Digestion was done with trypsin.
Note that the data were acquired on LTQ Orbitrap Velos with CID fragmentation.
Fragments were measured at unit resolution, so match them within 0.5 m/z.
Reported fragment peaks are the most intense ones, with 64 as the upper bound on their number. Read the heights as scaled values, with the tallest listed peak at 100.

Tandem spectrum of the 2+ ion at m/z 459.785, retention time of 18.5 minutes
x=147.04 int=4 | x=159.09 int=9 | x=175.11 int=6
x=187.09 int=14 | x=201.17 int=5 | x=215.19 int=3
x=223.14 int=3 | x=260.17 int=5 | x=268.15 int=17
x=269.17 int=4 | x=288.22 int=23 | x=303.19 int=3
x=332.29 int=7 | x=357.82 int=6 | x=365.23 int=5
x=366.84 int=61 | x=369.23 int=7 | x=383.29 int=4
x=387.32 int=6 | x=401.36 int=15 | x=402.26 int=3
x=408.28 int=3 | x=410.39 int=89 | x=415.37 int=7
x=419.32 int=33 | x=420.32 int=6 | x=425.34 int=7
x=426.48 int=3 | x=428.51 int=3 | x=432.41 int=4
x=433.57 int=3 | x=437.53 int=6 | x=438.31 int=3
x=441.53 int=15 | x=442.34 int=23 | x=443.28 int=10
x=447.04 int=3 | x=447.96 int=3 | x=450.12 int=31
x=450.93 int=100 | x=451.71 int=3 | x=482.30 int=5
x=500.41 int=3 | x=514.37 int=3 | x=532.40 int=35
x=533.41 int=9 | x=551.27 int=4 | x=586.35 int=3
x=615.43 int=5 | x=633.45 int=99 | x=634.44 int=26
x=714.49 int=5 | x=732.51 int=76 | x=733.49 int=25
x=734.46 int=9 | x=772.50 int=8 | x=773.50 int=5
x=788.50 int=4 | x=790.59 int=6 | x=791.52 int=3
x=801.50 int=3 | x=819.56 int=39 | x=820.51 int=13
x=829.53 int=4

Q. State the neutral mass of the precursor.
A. Take the m/z, subtract 1.00728, multiply what remains by 2, and you get 917.555 Da.

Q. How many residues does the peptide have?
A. Its length is 9 residues.

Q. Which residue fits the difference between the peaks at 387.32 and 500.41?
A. Gap: 113.09 | Match: leucine or isoleucine (L/I) | Residue mass: 113.08

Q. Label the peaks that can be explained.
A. 332.29 [y3], 419.32 [y4], 532.40 [y5], 633.45 [y6], 732.51 [y7], 366.84 [y7^2], 819.56 [y8], 410.39 [y8^2], 187.09 [b2], 387.32 [b4], 500.41 [b5], 772.50 [b8], 514.37 [y5-18], 615.43 [y6-18], 714.49 [y7-18], 801.50 [y8-18], 268.15 [b3-18], 369.23 [b4-18], 482.30 [b5-18], 159.09 [a2], 401.36 [y4-18 or y8-18^2], 450.93 [parent-18^2], 420.32 [y4 iso1], 533.41 [y5 iso1], 634.44 [y6 iso1], 733.49 [y7 iso1], 773.50 [b8 iso1], 820.51 [y8 iso1]

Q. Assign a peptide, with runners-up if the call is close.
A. VSVTLSGKK
Conf.: 0.99

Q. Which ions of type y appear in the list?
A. y3, y4, y5, y6, y7 and y8.

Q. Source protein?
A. Pancreatic triacylglycerol lipase (PNLIP, P00591), residues 343 to 351 (shared; other genes: 4).

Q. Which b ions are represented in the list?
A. b2, b4, b5 and b8.

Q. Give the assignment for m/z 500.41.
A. That's b5 at m/z 500.41, in other words the first 5 residues (VSVTL), charge 1+.